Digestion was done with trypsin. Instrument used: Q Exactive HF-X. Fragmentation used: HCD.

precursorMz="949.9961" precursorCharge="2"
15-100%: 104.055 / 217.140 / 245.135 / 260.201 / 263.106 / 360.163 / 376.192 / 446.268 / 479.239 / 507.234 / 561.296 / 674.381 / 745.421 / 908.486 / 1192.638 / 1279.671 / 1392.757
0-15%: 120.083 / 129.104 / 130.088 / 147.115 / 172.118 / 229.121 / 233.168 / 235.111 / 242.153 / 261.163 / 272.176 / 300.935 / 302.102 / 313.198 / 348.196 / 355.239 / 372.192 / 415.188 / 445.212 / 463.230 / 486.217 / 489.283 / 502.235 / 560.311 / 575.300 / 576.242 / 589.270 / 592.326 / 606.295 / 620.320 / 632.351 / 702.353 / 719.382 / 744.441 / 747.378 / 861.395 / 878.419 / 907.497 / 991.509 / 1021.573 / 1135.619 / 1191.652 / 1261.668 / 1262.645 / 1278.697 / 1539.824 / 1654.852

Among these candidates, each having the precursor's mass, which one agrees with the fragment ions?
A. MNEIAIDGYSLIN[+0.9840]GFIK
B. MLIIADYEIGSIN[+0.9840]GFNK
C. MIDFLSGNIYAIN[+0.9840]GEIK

The answer is C, MIDFLSGNIYAIN[+0.9840]GEIK. Series b and y, matched ions: 2 for A, 3 for B and 20 for C.

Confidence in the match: very strong, 99%
Assignments:
- 561.296: y5
- 360.163: b3
- 217.140: a2
- 1279.671: y12
- 908.486: y8
- 376.192: internal IDF
- 507.234: b4
- 446.268: y4
- 1192.638: y11
- 479.239: a4
- 245.135: b2
- 745.421: y7
- 674.381: y6
- 1392.757: y13
- 263.106: internal DF
- 104.055: imm. M
- 260.201: y2
- 1021.573: y9
- 235.111: internal YA
- 120.083: imm. F
- 1135.619: y10
- 1654.852: y15
- 592.326: a5
- 620.320: b5
- 147.115: y1
- 991.509: b9
- 261.163: internal FL
- 348.196: internal FLS
- 233.168: internal FL-28
- 878.419: b8
- 302.102: internal N[+0.9840]GE
- 129.104: y1-18
- 415.188: internal IN[+0.9840]GE
- 861.395: b8-17
- 1539.824: y14
- 229.121: internal ID
- 1262.645: y12-17
- 1261.668: y12-18
- 372.192: internal LSGN
- 130.088: y1-17